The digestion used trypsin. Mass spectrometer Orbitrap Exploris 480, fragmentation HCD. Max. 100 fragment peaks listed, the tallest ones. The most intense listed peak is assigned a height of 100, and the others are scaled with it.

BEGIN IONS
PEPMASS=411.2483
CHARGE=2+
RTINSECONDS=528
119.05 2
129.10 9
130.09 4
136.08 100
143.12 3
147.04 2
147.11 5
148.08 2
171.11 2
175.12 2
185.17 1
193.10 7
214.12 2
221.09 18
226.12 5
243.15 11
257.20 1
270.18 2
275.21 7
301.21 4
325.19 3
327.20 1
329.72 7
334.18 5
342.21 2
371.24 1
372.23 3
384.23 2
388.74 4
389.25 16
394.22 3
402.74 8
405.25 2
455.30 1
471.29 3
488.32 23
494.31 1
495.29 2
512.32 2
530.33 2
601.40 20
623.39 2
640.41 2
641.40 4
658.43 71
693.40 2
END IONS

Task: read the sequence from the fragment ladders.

The precursor at m/z 411.2483 with charge 2+ has a neutral mass of 820.482 Da.

Stepping through the y ions from the C-terminus, beginning from water plus a proton (19.018):
y1 147.11: +128.09 = K
y2 275.21: +128.10 = K
y3 389.25: +114.04 = N
y4 488.32: +99.07 = V
y5 601.40: +113.08 = L/I
y6 658.43: +57.03 = G
Interval from the last y ion to the full peptide (MH+): 163.06 = Y

b series, reading in from the N-terminus, initial value a proton (1.007):
b2 221.09: +220.08 = possibly G + Y
b3 334.18: +113.09 = L/I

Record: peptide YGLVNKK, matched; mass 820.481 Da, calculated. Telling L from I takes more than these masses.

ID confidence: 99%
Assigned peaks: immonium Y at 136.08, y6 at 658.43, y4 at 488.32, y5 at 601.40, b2 at 221.09, y3 at 389.25, internal NK at 243.15, y1-18 at 129.10, precursor-17(2+) at 402.74, a2 at 193.10, y2 at 275.21, y6(2+) at 329.72, b3 at 334.18, y1 at 147.11, y5(2+) at 301.21, y6-17 at 641.40, y1-17 at 130.09, y3-17 at 372.23, internal GL-28 at 143.12, y4-17 at 471.29, internal GLVN at 384.23, internal GLV at 270.18, internal VNK at 342.21, internal GL at 171.11, internal VN at 214.12, internal LVN at 327.20, y2-18 at 257.20, internal LVNK at 455.30, y3-18 at 371.24